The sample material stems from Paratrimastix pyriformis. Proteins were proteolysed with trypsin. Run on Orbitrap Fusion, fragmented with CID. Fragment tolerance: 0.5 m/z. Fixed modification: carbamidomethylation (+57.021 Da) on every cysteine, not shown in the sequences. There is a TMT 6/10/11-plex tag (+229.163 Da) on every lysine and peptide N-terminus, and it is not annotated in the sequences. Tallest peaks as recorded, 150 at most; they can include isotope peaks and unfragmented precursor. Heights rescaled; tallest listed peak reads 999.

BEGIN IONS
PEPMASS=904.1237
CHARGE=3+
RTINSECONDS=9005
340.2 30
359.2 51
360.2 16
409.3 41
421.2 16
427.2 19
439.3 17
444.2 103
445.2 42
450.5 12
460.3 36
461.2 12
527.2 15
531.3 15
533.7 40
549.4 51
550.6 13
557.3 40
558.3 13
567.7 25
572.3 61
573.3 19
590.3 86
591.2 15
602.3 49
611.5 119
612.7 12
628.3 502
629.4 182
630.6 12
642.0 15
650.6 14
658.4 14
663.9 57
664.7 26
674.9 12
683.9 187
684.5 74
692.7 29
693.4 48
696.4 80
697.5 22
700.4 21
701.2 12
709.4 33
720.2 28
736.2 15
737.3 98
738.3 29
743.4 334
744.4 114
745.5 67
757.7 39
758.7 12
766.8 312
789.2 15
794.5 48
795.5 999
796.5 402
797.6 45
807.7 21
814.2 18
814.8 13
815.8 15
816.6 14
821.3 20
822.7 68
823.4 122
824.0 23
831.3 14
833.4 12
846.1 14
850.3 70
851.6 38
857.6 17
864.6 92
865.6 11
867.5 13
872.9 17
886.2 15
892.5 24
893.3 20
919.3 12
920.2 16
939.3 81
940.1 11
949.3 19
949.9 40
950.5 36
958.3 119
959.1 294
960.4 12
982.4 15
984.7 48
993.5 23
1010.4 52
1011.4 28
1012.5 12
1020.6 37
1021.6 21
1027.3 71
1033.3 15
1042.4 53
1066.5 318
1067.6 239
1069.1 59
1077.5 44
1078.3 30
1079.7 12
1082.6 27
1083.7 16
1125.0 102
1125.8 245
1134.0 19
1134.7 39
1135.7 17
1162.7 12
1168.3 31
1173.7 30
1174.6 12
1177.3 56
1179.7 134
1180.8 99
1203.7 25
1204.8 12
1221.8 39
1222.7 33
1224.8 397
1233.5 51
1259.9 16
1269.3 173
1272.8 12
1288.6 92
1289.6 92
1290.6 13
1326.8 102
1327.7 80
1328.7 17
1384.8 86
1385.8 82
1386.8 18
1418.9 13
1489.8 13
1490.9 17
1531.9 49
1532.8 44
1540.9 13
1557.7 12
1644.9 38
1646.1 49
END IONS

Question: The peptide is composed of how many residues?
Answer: The peptide is 21 residues long.

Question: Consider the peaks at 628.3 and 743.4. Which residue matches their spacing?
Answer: With a residue mass of 115.0, aspartate (D) matches the gap of 115.1.

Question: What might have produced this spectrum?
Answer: YGVFVPQNSYFLCYDPATIAR (0.99)

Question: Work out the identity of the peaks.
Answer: b5 at 795.5, y6 at 628.3, b5 iso1 at 796.5, y7 at 743.4, y9 at 1066.5, b11 2+ at 766.8, b17 2+ at 1125.8, y9 iso1 at 1067.6, b10-H2O 2+ at 683.9, y6 iso1 at 629.4, y10 at 1179.7, b12 2+ at 823.4, b9 2+ or y6-NH3 at 611.5, y16 2+ at 958.3, y7 iso1 at 744.4, y11 at 1326.8, y10 iso1 at 1180.8, a6 at 864.6, y10 2+ at 590.3, b10 at 1384.8, b10 iso1 at 1385.8, y11 iso1 at 1327.7, b4 at 696.4, y11 2+ at 663.9, y3 at 359.2, b3 at 549.4, b11 at 1531.9, b14 2+ at 984.7, b11 iso1 at 1532.8, b8 at 1134.7, b9 at 1221.8, b12 at 1644.9, b7 at 1020.6, y4 at 460.3, b9 iso1 at 1222.7, b9-H2O at 1203.7, b6 at 892.5, b4 iso1 at 697.5, b7 iso1 at 1021.6, b8 iso1 at 1135.7, y3 iso1 at 360.2, b3 iso1 at 550.6, y4 iso1 at 461.2, b9-H2O iso1 at 1204.8

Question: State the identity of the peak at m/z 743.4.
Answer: The peak at m/z 743.4 is assigned to y7, which represents the last 7 residues (DPATIAR), charge 1+.

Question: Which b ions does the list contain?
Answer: b3, b4, b5, b6, b7, b8, b9, b10, b11, b12, b14 and b17.

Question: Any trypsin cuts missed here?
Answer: Zero.